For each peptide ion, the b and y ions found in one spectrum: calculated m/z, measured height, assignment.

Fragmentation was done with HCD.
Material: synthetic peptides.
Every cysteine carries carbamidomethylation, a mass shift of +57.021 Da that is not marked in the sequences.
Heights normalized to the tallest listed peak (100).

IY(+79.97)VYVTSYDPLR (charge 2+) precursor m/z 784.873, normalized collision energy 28
175.12  5% <y1>
357.12  86% <b2>
385.26  50% <y3>
456.19  68% <b3>
500.28  5% <y4>
619.25  44% <b4>
663.35  9% <y5>
718.32  10% <b5>
750.38  30% <y6>
851.43  100% <y7>
950.49  53% <y8>
1113.56  67% <y9>
1212.63  61% <y10>
1455.66  13% <y11>

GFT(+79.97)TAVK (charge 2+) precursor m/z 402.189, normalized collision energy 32
147.11  100% <y1>
205.10  25% <b2>
209.64  2% <y4²⁺>
246.18  69% <y2>
300.14  1% <y5²⁺>
317.22  36% <y3>
373.68  6% <y6²⁺>
386.11  4% <b3>
418.27  65% <y4>
599.28  2% <y5>

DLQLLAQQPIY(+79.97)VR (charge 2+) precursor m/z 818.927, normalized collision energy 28
175.12  6% <y1>
229.12  13% <b2>
274.19  7% <y2>
357.18  64% <b3>
428.21  1% <y6²⁺>
470.26  56% <b4>
492.24  1% <y7²⁺>
517.22  10% <y3>
583.34  24% <b5>
630.30  2% <y4>
640.84  2% <y10²⁺>
654.38  19% <b6>
704.87  2% <y11²⁺>
727.35  92% <y5>
782.44  5% <b7>
855.41  4% <y6>
910.50  8% <b8>
983.47  2% <y7>
1054.51  100% <y8>
1167.59  46% <y9>
1280.68  19% <y10>